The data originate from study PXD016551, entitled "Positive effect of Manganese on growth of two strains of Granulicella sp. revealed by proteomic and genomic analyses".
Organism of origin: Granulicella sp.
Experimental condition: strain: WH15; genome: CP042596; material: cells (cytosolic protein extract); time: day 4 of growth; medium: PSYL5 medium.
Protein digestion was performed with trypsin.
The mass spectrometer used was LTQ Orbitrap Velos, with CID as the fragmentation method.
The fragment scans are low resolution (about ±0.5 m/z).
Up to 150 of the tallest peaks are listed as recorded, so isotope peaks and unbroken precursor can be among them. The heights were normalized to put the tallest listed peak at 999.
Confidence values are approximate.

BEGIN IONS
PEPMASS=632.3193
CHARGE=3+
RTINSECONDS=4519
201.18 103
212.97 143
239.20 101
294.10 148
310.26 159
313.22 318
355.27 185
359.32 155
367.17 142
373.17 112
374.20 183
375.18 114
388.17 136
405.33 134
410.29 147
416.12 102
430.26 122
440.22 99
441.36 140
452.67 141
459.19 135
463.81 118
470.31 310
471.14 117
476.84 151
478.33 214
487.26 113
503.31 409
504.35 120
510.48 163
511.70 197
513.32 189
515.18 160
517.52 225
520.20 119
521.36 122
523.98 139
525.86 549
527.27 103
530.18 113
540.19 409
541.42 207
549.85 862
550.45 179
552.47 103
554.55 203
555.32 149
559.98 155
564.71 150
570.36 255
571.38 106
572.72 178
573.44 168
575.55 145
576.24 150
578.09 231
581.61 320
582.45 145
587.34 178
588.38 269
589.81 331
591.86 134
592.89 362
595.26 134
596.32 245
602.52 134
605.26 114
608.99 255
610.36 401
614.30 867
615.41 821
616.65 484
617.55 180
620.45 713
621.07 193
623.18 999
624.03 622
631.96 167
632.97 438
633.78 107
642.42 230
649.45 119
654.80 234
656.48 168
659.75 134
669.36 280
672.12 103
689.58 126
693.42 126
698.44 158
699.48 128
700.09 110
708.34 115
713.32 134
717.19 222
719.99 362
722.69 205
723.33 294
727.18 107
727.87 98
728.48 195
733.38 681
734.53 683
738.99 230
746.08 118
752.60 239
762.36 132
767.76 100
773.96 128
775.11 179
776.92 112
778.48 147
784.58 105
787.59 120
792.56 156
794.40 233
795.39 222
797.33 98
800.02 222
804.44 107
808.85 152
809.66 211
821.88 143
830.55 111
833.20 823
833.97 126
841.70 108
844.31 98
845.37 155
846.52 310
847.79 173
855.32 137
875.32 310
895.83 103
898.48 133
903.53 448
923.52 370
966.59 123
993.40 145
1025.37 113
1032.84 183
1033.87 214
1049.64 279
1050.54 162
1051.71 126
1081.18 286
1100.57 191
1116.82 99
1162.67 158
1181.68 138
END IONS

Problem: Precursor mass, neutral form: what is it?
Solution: 1893.936 Da, i.e. (m/z − 1.00728) × 3.

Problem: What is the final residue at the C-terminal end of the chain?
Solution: K (lysine).

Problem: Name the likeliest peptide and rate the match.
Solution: ETPLFEQFGITEEINK [99%]

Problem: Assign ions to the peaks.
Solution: 374.20 y3, 441.36 b4, 503.31 y4, 504.35 y4 13C, 588.38 b5, 589.81 y10 2+, 727.87 y12 2+, 733.38 y6, 784.58 y13 2+, 833.20 y14 2+, 845.37 b7, 846.52 y7, 875.32 b15 2+, 903.53 y8, 1049.64 b9, 1162.67 b10

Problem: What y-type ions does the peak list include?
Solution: y3, y4, y6, y7, y8, y10, y12, y13 and y14.

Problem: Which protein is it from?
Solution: Ribonuclease G (HDF16_000837, A0A7W7ZA74, Granulicella aggregans), residues 1074 to 1089 (not unique: other genes encoding it, 1).